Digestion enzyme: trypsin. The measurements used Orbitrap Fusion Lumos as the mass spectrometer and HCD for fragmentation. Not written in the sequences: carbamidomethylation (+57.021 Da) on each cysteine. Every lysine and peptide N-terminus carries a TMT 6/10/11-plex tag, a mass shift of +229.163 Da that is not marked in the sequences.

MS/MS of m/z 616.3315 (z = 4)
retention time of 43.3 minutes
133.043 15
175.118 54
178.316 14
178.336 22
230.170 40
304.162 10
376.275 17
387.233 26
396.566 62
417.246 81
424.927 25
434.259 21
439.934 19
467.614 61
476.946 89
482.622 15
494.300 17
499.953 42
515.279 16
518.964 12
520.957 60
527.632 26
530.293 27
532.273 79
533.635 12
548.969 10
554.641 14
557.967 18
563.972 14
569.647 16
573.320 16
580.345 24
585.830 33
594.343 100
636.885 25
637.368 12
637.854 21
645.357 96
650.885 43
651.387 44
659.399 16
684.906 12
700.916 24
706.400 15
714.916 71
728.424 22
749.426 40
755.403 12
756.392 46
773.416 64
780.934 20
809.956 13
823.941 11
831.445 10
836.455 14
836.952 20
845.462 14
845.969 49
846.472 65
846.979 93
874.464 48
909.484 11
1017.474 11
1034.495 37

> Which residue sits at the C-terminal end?
Arginine, written R.

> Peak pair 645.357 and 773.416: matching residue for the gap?
Observed 128.059, residue mass 128.059, matched to glutamine (Q).

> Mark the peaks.
175.118 y1, 304.162 y2, 417.246 y3, 532.273 y4, 645.357 y5, 773.416 y6, 874.464 y7, 1034.495 y8, 494.300 b4++, 594.343 b6++, 396.566 b6+++, 650.885 b7++, 434.259 b7+++, 714.916 b8++, 476.946 b8+++, 530.293 b9+++, 845.462 b10++, 563.972 b10+++, 909.484 b11++, 755.403 y6-H2O, 756.392 y6-NH3, 1017.474 y8-NH3, 585.830 b6-NH3++, 706.400 b8-NH3++, 836.455 b10-H2O++, 133.043 imm C(cam), 230.170 intact tag, 651.387 b7++ iso1, 836.952 b10-H2O++ iso1

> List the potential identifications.
#1 RDKEAELQCTQLDLER (confidence 0.99)

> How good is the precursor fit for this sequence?
Computed m/z 616.3323, giving -1.3 ppm error.

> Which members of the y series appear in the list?
y1, y2, y3, y4, y5, y6, y7 and y8.